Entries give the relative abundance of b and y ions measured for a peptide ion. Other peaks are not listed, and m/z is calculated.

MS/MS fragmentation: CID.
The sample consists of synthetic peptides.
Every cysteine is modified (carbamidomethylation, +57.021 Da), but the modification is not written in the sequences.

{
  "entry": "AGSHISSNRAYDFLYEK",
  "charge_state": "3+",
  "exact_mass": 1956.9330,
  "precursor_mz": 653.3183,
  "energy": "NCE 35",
  "peak_mz": [746.857, 803.399, 630.292, 760.368, 699.371, 906.421, 703.826, 841.900, 466.241, 871.928, 353.157, 915.444, 439.219, 640.305, 814.398, 276.155, 455.728, 553.273, 491.247, 552.303, 572.778, 754.348, 602.803, 943.955, 977.461, 1048.499, 277.140, 1259.576],
  "h": [100.0, 64.0, 45.0, 35.0, 27.0, 26.0, 25.0, 21.0, 14.0, 13.0, 8.0, 8.0, 7.0, 6.0, 6.0, 4.0, 4.0, 4.0, 3.0, 3.0, 3.0, 3.0, 2.0, 2.0, 2.0, 2.0, 1.0, 1.0],
  "annotation": ["y12++", "y13++", "b12++", "b14++", "y5", "b16++", "b13++", "b15++", "b5", "y14++", "b4", "y15++", "y3", "b7", "y6", "y2", "b9++", "b6", "b10++", "y4", "b11++", "b8", "y9++", "y16++", "y7", "y8", "b6++", "b12"]
}

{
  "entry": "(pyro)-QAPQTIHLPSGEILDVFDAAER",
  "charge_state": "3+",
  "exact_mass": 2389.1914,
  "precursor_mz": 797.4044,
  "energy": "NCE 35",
  "peak_mz": [841.941, 708.331, 678.351, 922.427, 734.893, 561.263, 622.320, 1008.507, 915.475, 1044.026, 1035.510, 1242.611, 807.400, 667.833, 759.378, 972.989, 446.236, 375.199, 872.462, 1108.547, 1355.695, 941.489, 304.162, 1056.547, 969.515, 509.235, 518.259, 408.188, 639.322, 1583.806, 884.947, 992.013, 1056.042, 528.777, 574.801, 711.349, 485.261, 557.288, 816.417, 1104.568, 1113.569, 1148.595, 1468.779, 380.193, 404.203, 461.717, 1277.637],
  "h": [100.0, 95.0, 68.0, 60.0, 47.0, 45.0, 43.0, 41.0, 37.0, 35.0, 33.0, 25.0, 18.0, 16.0, 15.0, 15.0, 14.0, 13.0, 12.0, 11.0, 11.0, 9.0, 8.0, 8.0, 7.0, 6.0, 6.0, 5.0, 5.0, 5.0, 4.0, 4.0, 4.0, 3.0, 3.0, 3.0, 2.0, 2.0, 2.0, 2.0, 2.0, 2.0, 2.0, 1.0, 1.0, 1.0, 1.0],
  "annotation": ["b16++", "y6", "b13++", "y8", "b14++", "y5", "b6", "b19++", "b17++", "b20++", "y9", "b12", "y7", "y12++", "b7", "b18++", "y4", "y3", "b8", "b21++", "b13", "y17++", "y2", "b10", "b9", "b5", "y9++", "b4", "y11++", "b15", "y16++", "y18++", "y19++", "b10++", "y10++", "y13++", "b9++", "b11++", "y15++", "y20++", "b11", "y10", "b14", "b7++", "y7++", "y8++", "y11"]
}

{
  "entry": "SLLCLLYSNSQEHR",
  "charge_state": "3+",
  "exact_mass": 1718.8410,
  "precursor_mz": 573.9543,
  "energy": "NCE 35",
  "peak_mz": [760.370, 703.828, 623.812, 510.728, 201.123, 567.270, 314.207, 429.197, 700.406],
  "h": [100.0, 34.0, 9.0, 6.0, 4.0, 4.0, 2.0, 2.0, 1.0],
  "annotation": ["y12++", "y11++", "y10++", "y8++", "b2", "y9++", "b3", "y7++", "b6"]
}

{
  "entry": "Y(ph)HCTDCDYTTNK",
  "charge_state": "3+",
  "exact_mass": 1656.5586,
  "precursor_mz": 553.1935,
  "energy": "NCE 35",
  "peak_mz": [541.127, 516.633, 463.251, 598.165, 459.120, 626.314, 451.190, 741.341, 757.201, 362.203, 648.688, 379.104, 639.242, 313.661, 756.234, 901.372, 371.174, 508.703, 1032.259, 642.174, 261.156, 917.232, 381.096, 699.212, 191.052, 707.772, 232.129, 321.591, 559.227],
  "h": [100.0, 72.0, 70.0, 47.0, 44.0, 40.0, 35.0, 32.0, 32.0, 23.0, 23.0, 22.0, 16.0, 14.0, 11.0, 11.0, 10.0, 10.0, 9.0, 7.0, 6.0, 6.0, 5.0, 4.0, 2.0, 2.0, 1.0, 1.0, 1.0],
  "annotation": ["b3", "b7++", "y4", "b8++", "b6++", "y5", "y7++", "y6", "b5", "y3", "b9++", "b5++", "y10++", "y5++", "b11++", "y7", "y6++", "y8++", "b7", "b4", "y2", "b6", "b2", "b10++", "b2++", "y11++", "y4++", "b4++", "y9++"]
}

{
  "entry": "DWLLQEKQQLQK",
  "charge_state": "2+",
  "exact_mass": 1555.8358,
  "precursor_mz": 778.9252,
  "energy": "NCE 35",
  "peak_mz": [721.412, 1029.569, 628.372, 901.510, 302.114, 1142.653, 415.198, 571.830, 644.373, 1169.595, 1282.679, 772.468, 528.282, 1041.536, 516.314, 1410.738, 388.255, 785.383, 1255.737, 275.171, 656.340, 515.288, 585.301, 705.872, 641.843, 913.478, 386.737],
  "h": [100.0, 47.0, 45.0, 45.0, 37.0, 37.0, 35.0, 31.0, 24.0, 15.0, 15.0, 14.0, 12.0, 11.0, 10.0, 10.0, 8.0, 7.0, 7.0, 6.0, 5.0, 4.0, 4.0, 4.0, 3.0, 3.0, 1.0],
  "annotation": ["y11++", "y8", "y10++", "y7", "b2", "y9", "b3", "y9++", "y5", "b9", "b10", "y6", "b4", "b8", "y4", "b11", "y3", "b6", "y10", "y2", "b5", "y8++", "b9++", "b11++", "b10++", "b7", "y6++"]
}

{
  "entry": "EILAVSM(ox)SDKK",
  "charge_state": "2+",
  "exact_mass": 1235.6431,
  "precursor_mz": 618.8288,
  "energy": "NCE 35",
  "peak_mz": [711.334, 497.766, 810.403, 881.440, 994.524, 275.208, 962.450, 427.255, 526.324, 554.308, 243.134, 356.218, 441.223, 477.267, 1090.545, 405.705, 760.391],
  "h": [100.0, 94.7, 63.1, 60.5, 42.1, 31.6, 29.0, 18.4, 18.4, 18.4, 15.8, 13.2, 13.2, 7.9, 7.9, 5.3, 2.6],
  "annotation": ["y6", "y9++", "y7", "y8", "y9", "y2", "b9", "b4", "b5", "y10++", "b2", "b3", "y8++", "y4", "b10", "y7++", "b7"]
}

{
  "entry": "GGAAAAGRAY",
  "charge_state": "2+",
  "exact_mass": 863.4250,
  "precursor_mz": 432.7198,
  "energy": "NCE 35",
  "peak_mz": [466.241, 537.278, 399.199, 328.162, 608.315, 683.358, 182.081, 257.124, 269.143, 612.321, 342.183, 253.118, 409.219, 186.087, 679.352, 375.698, 340.180, 456.220, 306.664],
  "h": [100.0, 75.0, 73.7, 50.0, 47.5, 36.3, 30.0, 21.3, 18.8, 15.0, 13.7, 12.5, 12.5, 8.8, 8.8, 5.0, 3.8, 3.8, 1.2],
  "annotation": ["y4", "y5", "b6", "b5", "y6", "b9", "y1", "b4", "y5++", "b8", "b9++", "y2", "y3", "b3", "y7", "y8++", "y7++", "b7", "b8++"]
}

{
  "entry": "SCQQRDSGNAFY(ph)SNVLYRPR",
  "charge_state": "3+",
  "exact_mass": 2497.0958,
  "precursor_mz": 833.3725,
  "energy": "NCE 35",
  "peak_mz": [352.714, 775.315, 862.347, 704.420, 502.785, 272.172, 1104.449, 791.293, 591.336, 1113.973, 296.172, 428.273, 803.489, 1033.412, 1247.593, 660.288, 818.885, 697.834, 459.269, 624.300, 897.849, 1004.564, 1251.517, 402.248, 919.915, 1794.690, 460.188, 552.728, 733.353, 919.369, 1494.547, 517.209, 790.375, 848.315, 1035.922, 1126.024, 504.187, 626.262, 917.532, 997.965, 747.777, 1394.662, 954.391, 1695.622, 1907.774, 330.648, 376.129, 1061.995, 248.070, 1162.499, 1206.039, 1581.579],
  "h": [100.0, 100.0, 54.9, 53.5, 40.9, 35.2, 32.4, 28.2, 26.8, 24.0, 22.5, 22.5, 21.1, 19.7, 19.7, 18.3, 16.9, 15.5, 14.1, 14.1, 14.1, 14.1, 14.1, 12.7, 12.7, 12.7, 11.3, 11.3, 11.3, 9.9, 9.9, 8.5, 8.5, 8.5, 8.5, 8.5, 7.0, 7.0, 7.0, 7.0, 5.6, 5.6, 4.2, 4.2, 4.2, 2.8, 2.8, 2.8, 1.4, 1.4, 1.4, 1.4],
  "annotation": ["y5++", "b6", "b7", "y5", "y8++", "y2", "b10", "b13++", "y4", "b18++", "y4++", "y3", "y6", "b9", "y9", "b5", "y13++", "y10++", "y7++", "y9++", "b15++", "y8", "b11", "y6++", "y15++", "b15", "b8++", "b10++", "y11++", "b8", "b12", "b9++", "y12++", "b14++", "b17++", "y18++", "b4", "b11++", "y7", "y16++", "b12++", "y10", "b16++", "b14", "b16", "b5++", "b3", "y17++", "b2", "b19++", "y19++", "b13"]
}

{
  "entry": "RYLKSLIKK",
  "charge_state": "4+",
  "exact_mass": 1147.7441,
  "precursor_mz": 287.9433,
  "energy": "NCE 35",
  "peak_mz": [381.237, 320.172, 275.208, 147.113, 433.256, 130.102, 358.755, 294.708, 388.292, 277.201, 415.297, 324.695, 334.887, 561.351, 437.779, 194.650, 292.188, 239.506, 281.179, 217.132, 251.192, 331.555, 501.376, 588.408, 138.108, 196.807, 501.827, 254.494],
  "h": [100.0, 95.4, 80.0, 63.1, 61.5, 49.2, 49.2, 26.1, 26.1, 20.0, 20.0, 18.5, 12.3, 12.3, 10.8, 9.2, 9.2, 7.7, 7.7, 6.2, 6.2, 4.6, 4.6, 4.6, 3.1, 3.1, 3.1, 1.5],
  "annotation": ["b6++", "b2", "y2", "y1", "b3", "y3+++", "y6++", "y5++", "y3", "y7+++", "y7++", "b5++", "b8+++", "b4", "b7++", "y3++", "b7+++", "y6+++", "b4++", "b3++", "y4++", "y8+++", "y4", "y5", "y2++", "y5+++", "b8++", "b6+++"]
}

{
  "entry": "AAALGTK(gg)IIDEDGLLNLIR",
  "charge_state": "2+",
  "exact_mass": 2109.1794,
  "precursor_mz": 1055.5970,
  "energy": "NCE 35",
  "peak_mz": [1157.616, 1270.700, 798.520, 1383.784, 913.547, 953.578, 1312.674, 515.330, 628.414, 1042.589, 840.494, 1595.864, 1625.922, 1020.078, 949.041, 892.499, 1197.647, 855.457, 1068.605, 1482.780, 863.989, 911.999, 813.465, 401.287, 984.560, 1936.075, 1709.907, 727.410, 968.541, 1783.991, 741.498, 1822.991, 485.272, 599.327, 685.352, 692.396, 1369.696, 534.806, 635.854, 384.224, 656.841, 327.203, 579.312, 1726.970, 477.293, 521.798],
  "h": [100.0, 79.0, 70.0, 57.0, 43.0, 43.0, 40.0, 39.0, 35.0, 35.0, 31.0, 28.0, 27.0, 24.0, 23.0, 22.0, 21.0, 20.0, 20.0, 20.0, 19.0, 19.0, 17.0, 16.0, 16.0, 16.0, 13.0, 12.0, 12.0, 12.0, 11.0, 11.0, 7.0, 7.0, 6.0, 6.0, 6.0, 5.0, 5.0, 4.0, 4.0, 3.0, 3.0, 3.0, 2.0, 2.0],
  "annotation": ["y10", "y11", "y7", "y12", "y8", "b9", "b12", "y4", "y5", "y9", "b8", "b15", "y13", "y18++", "y16++", "y15++", "b11", "b16++", "b10", "b14", "y14++", "b17++", "y13++", "y3", "y17++", "b18", "b16", "b7", "b18++", "y15", "y6", "b17", "b6", "b11++", "b13++", "y12++", "b13", "b10++", "y11++", "b5", "b12++", "b4", "y10++", "y14", "b9++", "y9++"]
}

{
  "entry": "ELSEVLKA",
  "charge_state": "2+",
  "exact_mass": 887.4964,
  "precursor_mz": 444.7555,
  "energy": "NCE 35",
  "peak_mz": [218.150, 331.234, 430.302, 646.377, 323.692, 400.232, 559.345, 243.134, 671.361, 215.655, 558.277, 799.456, 380.234, 330.166, 459.209],
  "h": [100.0, 83.5, 81.2, 32.9, 21.2, 14.1, 12.9, 8.2, 8.2, 7.1, 3.5, 3.5, 2.4, 1.2, 1.2],
  "annotation": ["y2", "y3", "y4", "y6", "y6++", "b7++", "y5", "b2", "b6", "y4++", "b5", "b7", "y7++", "b3", "b4"]
}

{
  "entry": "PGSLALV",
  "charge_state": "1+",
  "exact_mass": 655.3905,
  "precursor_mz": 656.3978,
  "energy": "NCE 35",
  "peak_mz": [539.319, 426.235, 559.345, 355.198, 242.114, 302.207, 502.324],
  "h": [100.0, 54.0, 19.0, 13.0, 8.0, 3.0, 2.0],
  "annotation": ["b6", "b5", "y6", "b4", "b3", "y3", "y5"]
}